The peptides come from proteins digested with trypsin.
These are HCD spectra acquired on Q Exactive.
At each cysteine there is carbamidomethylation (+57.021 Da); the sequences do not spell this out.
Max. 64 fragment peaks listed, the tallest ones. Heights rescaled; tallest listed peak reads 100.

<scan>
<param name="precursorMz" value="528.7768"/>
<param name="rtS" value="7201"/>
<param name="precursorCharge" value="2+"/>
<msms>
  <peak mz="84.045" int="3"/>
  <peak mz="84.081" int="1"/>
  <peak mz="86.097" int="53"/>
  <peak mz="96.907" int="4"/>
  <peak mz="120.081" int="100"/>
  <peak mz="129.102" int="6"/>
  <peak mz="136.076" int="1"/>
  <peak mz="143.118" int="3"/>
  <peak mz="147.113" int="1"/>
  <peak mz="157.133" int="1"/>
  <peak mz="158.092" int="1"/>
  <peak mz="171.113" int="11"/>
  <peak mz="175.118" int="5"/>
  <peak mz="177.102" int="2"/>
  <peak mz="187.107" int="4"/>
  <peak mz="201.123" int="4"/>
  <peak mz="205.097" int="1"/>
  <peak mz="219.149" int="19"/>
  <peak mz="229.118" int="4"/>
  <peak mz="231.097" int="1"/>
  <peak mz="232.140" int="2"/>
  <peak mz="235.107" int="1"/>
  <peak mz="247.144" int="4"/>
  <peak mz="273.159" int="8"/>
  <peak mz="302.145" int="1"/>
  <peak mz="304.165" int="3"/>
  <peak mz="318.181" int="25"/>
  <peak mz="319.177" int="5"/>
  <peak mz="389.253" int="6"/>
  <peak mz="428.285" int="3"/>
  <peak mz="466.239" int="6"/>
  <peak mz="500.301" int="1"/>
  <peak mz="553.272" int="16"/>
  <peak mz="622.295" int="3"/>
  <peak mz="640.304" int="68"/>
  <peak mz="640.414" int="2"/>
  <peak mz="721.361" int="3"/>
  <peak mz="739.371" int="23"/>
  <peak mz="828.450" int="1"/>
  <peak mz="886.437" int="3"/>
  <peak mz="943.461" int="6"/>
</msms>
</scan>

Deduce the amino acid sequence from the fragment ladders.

The precursor is at m/z 528.7768, its charge is 2+, and its neutral mass is 1055.539 Da.

We read the y series from the C-terminus, starting from water plus a proton (19.018):
y1 175.118: +156.100 = R
y2 232.140: +57.022 = G
y4 466.239: +234.099 = a gap, perhaps A + Y, or F + S, or H + P
y5 553.272: +87.033 = S
y6 640.304: +87.032 = S
y7 739.371: +99.067 = V
y8 886.437: +147.066 = F
y9 943.461: +57.024 = G
MH+ - last y ion: 113.09 = L/I

Starting from a proton (1.007), the b series reads from the N-terminus:
b2 171.113: +170.106 = a gap, perhaps A + V, or G + L/I
b3 318.181: +147.068 = F

Partial sequence: LGFVSS[gap 234.099]GR. Mass does not tell L from I, so L stands for either.

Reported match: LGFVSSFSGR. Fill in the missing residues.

234.099 Da is FS, whose residues add up to 234.100.
The peptide's calculated mass is 1055.540 Da.

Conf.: confident
Peak identities:
  120.081 imm F
  640.304 y6
  86.097 imm L/I
  318.181 b3
  739.371 y7
  219.149 FV-CO internal
  553.272 y5
  171.113 b2
  466.239 y4
  943.461 y9
  175.118 y1
  247.144 FV internal
  187.107 VS internal
  143.118 a2
  886.437 y8
  304.165 GFV internal
  622.295 y6-H2O
  721.361 y7-H2O
  177.102 GF-CO internal
  232.140 y2
  235.107 SF internal
  302.145 y3-NH3
  158.092 y1-NH3
  205.097 GF internal